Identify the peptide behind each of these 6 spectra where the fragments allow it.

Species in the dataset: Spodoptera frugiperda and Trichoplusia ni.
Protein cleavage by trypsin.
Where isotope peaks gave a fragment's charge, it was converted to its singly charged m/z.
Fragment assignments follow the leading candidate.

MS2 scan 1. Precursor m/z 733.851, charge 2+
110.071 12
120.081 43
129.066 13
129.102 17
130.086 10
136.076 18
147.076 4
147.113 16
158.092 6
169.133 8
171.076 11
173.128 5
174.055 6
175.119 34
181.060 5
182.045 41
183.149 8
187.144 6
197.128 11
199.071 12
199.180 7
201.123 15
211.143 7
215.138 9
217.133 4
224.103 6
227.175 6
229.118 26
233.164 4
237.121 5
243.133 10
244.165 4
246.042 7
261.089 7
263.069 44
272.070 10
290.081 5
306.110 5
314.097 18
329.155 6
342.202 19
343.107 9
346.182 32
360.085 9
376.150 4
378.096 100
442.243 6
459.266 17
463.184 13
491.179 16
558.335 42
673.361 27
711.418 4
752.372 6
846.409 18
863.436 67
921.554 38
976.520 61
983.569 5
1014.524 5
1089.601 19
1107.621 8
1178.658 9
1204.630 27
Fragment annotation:
y1+ 175.12
y3+ 346.18
y4+ 459.27
y5+ 558.34
y6+ 673.36
y7+ 863.44
y8+ 976.52
y9+ 1089.60
y10+ 1204.63
b2+ 263.07
b3+ 378.10
b4+ 491.18
y1-NH3+ 158.09
y3-NH3+ 329.16
y4-NH3+ 442.24
y7-NH3+ 846.41
b2-CH4SO+ 199.07
b3-CH4SO+ 314.10
b3-H2O+ 360.09
a4+ 463.18
LL-CO internal 199.18
DL-CO internal 201.12
LL internal 227.18
DL internal 229.12
W[+3.9949]D internal 306.11
DLL internal 342.20
M[+15.9949]DL internal 376.15
Suggested sequence: DM[+15.9949]DLLW[+3.9949]DVIGNR - good

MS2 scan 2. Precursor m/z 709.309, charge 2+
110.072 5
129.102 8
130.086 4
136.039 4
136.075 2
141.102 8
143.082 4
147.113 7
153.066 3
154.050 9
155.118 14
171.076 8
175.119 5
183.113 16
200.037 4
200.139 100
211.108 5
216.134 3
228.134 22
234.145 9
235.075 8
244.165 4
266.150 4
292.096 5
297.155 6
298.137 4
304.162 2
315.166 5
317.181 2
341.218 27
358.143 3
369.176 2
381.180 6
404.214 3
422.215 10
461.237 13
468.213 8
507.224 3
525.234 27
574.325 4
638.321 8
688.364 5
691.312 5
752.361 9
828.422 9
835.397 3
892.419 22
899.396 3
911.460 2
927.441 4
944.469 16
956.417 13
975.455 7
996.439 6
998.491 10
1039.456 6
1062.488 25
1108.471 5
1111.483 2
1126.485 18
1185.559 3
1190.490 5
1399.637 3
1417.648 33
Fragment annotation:
y1+ 147.11
y2+ 234.15
y3+ 381.18
y4+ 468.21
y5+ 525.23
y6+ 638.32
y7+ 752.36
y11+ 1190.49
b2+ 228.13
b3+ 315.17
y1-H2O+ 129.10
y1-NH3+ 130.09
y2-H2O+ 216.13
y3-CH4SO+ 317.18
y4-CH4SO+ 404.21
y5-CH4SO+ 461.24
y5-H2O+ 507.22
y7-CH4SO+ 688.36
y10-CH4SO+ 1039.46
y11-CH4SO+ 1126.49
b2-NH3+ 211.11
b3-H2O+ 297.16
b3-NH3+ 298.14
a2+ 200.14
GSM[+15.9949] internal 292.10
Suggested sequence: NISMGM[+31.9898]NLGSM[+15.9949]SK - tentative or NISM[+31.9898]GMNLGSM[+15.9949]SK - tentative

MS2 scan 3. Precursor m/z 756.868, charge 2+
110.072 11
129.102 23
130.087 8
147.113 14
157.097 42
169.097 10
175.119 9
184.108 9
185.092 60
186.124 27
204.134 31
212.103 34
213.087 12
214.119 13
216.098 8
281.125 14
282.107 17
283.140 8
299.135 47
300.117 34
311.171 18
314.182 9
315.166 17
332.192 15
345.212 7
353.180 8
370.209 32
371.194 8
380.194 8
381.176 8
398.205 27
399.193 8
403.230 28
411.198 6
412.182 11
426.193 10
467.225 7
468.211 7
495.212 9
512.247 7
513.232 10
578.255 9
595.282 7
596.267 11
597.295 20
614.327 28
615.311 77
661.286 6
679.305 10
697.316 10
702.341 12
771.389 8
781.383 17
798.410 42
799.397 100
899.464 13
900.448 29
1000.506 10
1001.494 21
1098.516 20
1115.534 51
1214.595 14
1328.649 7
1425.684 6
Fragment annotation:
y1+ 147.11
y2+ 204.13
y3+ 332.19
y4+ 403.23
y6+ 615.31
y7+ 702.34
y8+ 799.40
y9+ 900.45
y10+ 1001.49
y11+ 1115.53
y12+ 1214.60
y13+ 1328.65
y14+ 1425.68
b2+ 185.09
b3+ 299.14
b4+ 398.21
b5+ 512.25
y1-H2O+ 129.10
y1-NH3+ 130.09
y2-H2O+ 186.12
y3-H2O+ 314.18
y3-NH3+ 315.17
y8-H2O+ 781.38
y11-NH3+ 1098.52
b3-H2O+ 281.13
b3-NH3+ 282.11
b4-H2O+ 380.19
b4-NH3+ 381.18
b5-NH3+ 495.21
b6-H2O+ 595.28
b6-NH3+ 596.27
b7-NH3+ 697.32
a2+ 157.10
a4+ 370.21
PN-CO internal 184.11
PN internal 212.10
PN[+0.9840] internal 213.09
NV internal 214.12
NT internal 216.10
SPN[+0.9840] internal 300.12
PNV internal 311.17
PN[+0.9840]AQ internal 412.18
PSPN[+0.9840]A internal 468.21
Suggested sequence: SPNVNTTPSPN[+0.9840]AQGK - good

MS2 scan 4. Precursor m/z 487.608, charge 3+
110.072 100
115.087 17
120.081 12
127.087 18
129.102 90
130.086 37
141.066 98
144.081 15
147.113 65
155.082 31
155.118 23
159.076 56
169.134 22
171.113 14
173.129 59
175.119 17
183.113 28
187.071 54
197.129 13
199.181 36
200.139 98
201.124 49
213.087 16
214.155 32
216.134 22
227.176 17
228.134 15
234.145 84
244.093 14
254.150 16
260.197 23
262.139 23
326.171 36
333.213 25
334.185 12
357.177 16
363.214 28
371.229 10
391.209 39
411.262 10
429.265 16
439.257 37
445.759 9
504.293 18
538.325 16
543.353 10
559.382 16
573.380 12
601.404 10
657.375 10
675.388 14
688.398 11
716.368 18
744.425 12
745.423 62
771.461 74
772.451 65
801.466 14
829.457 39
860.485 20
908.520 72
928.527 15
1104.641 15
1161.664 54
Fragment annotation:
y1+ 147.11
y2+ 234.15
y3+ 333.21
y5+ 559.38
y7+ 771.46
y8+ 908.52
y9++ 504.29
y10+ 1104.64
y11+ 1161.66
b2+ 187.07
b4+ 357.18
y1-H2O+ 129.10
y1-NH3+ 130.09
y2-H2O+ 216.13
y8-H2O++ 445.76
a2+ 159.08
GPV internal 254.15
PDI internal 326.17
PVH internal 334.19
GPVH internal 391.21
PDIL internal 439.26
PDILV internal 538.33
Imm-H 110.07
Suggested sequence: ADIGPVHPDILVSK - firm

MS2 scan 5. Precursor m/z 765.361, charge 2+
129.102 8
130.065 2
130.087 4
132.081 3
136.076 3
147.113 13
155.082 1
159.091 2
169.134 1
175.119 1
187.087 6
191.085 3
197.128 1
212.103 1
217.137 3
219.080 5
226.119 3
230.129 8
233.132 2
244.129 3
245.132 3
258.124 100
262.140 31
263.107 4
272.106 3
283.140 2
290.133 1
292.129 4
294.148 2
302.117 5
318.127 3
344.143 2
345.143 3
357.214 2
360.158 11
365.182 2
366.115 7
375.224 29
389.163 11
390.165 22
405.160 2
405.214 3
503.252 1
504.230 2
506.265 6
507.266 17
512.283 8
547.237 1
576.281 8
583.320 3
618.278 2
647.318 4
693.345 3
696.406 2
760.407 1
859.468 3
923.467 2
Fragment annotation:
y1+ 147.11
y2+ 294.15
y3+ 365.18
y5+ 576.28
y6+ 647.32
y7+ 760.41
y8+ 923.47
b3+ 366.12
y1-H2O+ 129.10
y1-NH3+ 130.09
y5-CH4SO+ 512.28
y6-CH4SO+ 583.32
y7-CH4SO+ 696.41
y8-CH4SO+ 859.47
Imm-Y 136.08
Suggested sequence: MAM[+31.9898]LQYLAPNAM[+15.9949]K - speculative or M[+31.9898]AMLQYLAPNAM[+15.9949]K - speculative

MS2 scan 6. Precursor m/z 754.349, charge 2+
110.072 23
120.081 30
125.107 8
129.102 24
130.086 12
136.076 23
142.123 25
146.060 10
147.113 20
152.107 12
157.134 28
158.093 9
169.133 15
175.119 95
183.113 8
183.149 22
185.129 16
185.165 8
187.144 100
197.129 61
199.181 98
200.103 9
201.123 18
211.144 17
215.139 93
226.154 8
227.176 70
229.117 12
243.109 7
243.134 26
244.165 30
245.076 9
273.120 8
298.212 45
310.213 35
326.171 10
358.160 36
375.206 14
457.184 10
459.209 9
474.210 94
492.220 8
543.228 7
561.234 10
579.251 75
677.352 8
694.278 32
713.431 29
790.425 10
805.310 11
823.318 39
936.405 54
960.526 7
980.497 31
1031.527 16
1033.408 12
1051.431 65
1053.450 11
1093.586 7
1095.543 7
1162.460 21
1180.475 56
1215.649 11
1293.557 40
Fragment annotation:
y1+ 175.12
y3+ 492.22
y4+ 579.25
y5+ 694.28
y6+ 823.32
y7+ 936.41
y8+ 1051.43
y9+ 1180.48
y10+ 1293.56
b2+ 215.14
y1-NH3+ 158.09
y2-NH3+ 273.12
y3-H2O+ 474.21
y6-H2O+ 805.31
y9-H2O+ 1162.46
b2-H2O+ 197.13
b3-H2O+ 310.21
a2+ 187.14
DL-CO internal 201.12
DL internal 229.12
LE internal 243.13
ED internal 245.08
LED internal 358.16
TLED internal 459.21
Suggested sequence: LTLEDLEDSW[+15.9949]DR - fair